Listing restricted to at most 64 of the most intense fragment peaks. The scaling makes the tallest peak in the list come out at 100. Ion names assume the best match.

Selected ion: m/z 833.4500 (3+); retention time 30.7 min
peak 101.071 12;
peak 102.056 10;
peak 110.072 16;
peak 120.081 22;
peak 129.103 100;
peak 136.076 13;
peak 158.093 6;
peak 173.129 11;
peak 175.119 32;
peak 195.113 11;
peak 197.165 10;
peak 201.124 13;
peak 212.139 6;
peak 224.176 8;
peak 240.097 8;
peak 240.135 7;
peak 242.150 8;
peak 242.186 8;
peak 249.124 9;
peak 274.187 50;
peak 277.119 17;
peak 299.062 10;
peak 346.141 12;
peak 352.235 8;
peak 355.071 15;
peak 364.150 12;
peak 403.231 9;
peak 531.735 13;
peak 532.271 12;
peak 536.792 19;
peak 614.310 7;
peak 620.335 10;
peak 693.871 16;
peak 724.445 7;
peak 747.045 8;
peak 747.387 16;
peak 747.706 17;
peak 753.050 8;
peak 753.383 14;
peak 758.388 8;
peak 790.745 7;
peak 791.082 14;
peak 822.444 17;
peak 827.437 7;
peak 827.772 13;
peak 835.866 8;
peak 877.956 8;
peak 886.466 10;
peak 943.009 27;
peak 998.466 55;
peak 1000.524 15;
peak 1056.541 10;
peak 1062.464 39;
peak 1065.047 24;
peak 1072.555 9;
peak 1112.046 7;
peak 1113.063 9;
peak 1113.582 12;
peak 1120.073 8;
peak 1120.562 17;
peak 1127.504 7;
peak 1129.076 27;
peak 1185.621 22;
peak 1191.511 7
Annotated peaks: 175.119 is y1; 274.187 is y2; 403.231 is y3; 532.271 is y4; 536.792 is y9 2+; 693.871 is y12 2+; 758.388 is y13 2+; 822.444 is y14 2+; 886.466 is y15 2+; 943.009 is y16 2+; 1000.524 is y17 2+; 1065.047 is y18 2+; 1129.076 is y19 2+; 753.050 is y19 3+; 1185.621 is y20 2+; 790.745 is y20 3+; 242.186 is b2; 614.310 is b5; 1113.063 is b19 2+; 158.093 is y1-NH3; 877.956 is y15-NH3 2+; 1056.541 is y18-NH3 2+; 1120.073 is y19-H2O 2+; 1120.562 is y19-NH3 2+; 224.176 is b2-H2O; 352.235 is b3-H2O; 827.772 is precursor-NH3 3+; 242.150 is int(LQ); 101.071 is Imm-Q; 102.056 is Imm-E; 753.383 is y19 3+ 13C; 791.082 is y20 3+ 13C
Proposed sequence: KLQEDLQKEKADRAALEEEVR
Confidence: strong
PTMs: none
Explained intensity: 47%
Bond coverage: 14 of 20
Observed mass: 2497.328 Da

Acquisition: The biological material was derived from Homo sapiens. Recorded for this sample: material: peripheral blood mononuclear cells; treatment: inflammatory stimulation; extract: nuclear proteins; method: Q Exactive LC-MS/MS. Proteins were proteolysed with trypsin. Fragmentation by HCD.